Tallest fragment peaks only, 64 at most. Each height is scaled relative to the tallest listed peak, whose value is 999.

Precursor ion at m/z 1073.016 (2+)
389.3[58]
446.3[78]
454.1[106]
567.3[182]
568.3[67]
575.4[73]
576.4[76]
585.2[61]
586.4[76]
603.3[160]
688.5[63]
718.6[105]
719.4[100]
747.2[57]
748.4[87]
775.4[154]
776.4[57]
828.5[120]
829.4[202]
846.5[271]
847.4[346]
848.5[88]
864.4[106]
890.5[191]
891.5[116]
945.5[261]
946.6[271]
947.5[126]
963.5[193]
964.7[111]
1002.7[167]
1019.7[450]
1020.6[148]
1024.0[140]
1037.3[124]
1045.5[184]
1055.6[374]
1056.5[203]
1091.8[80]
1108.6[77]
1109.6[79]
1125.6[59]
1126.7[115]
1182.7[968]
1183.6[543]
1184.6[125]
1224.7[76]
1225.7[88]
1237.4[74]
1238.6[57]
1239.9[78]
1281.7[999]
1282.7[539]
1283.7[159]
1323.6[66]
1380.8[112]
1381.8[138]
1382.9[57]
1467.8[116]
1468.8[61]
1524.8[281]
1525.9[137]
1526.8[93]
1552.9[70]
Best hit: IYNTEGSVVYEDSLE(cam)LEK - 0.35 or IYNTEGSVVYEDSLELE(cam)K - 0.35
Observed mass: 2144.017 Da
Peak annotations (top candidate):
ion	m/z
y3+	389.3
y4+	575.4
y5+	688.5
y6+	775.4
y7+	890.5
y8+	1019.7
y9+	1182.7
y10+	1281.7
y11+	1380.8
y12+	1467.8
y13+	1524.8
b8+	864.4
b9+	963.5
b10+	1126.7
b5-H2O+	603.3
b7-NH3+	748.4
b8-H2O+	846.5
b8-NH3+	847.4
b9-H2O+	945.5
b9-NH3+	946.6
b10-H2O+	1108.6
b10-NH3+	1109.6
b14-H2O+	1552.9
y6+ isotope	776.4
b8-NH3+ isotope	848.5
y7+ isotope	891.5
b9-NH3+ isotope	947.5
b9+ isotope	964.7
y8+ isotope	1020.6
y9+ isotope	1183.6
y10+ isotope	1282.7
y12+ isotope	1468.8
y13+ isotope	1525.9

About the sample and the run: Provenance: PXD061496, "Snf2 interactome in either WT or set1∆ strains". The sample is from Saccharomyces cerevisiae. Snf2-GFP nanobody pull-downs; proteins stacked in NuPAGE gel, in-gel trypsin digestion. Conditions of this sample: material: Snf2-GFP affinity purification; extract: GFP nanobody pull-down, in-gel trypsin digest. The peptides result from digestion with trypsin. Data acquired on Orbitrap Fusion. Fragment masses are of low resolution, good to about 0.5 m/z.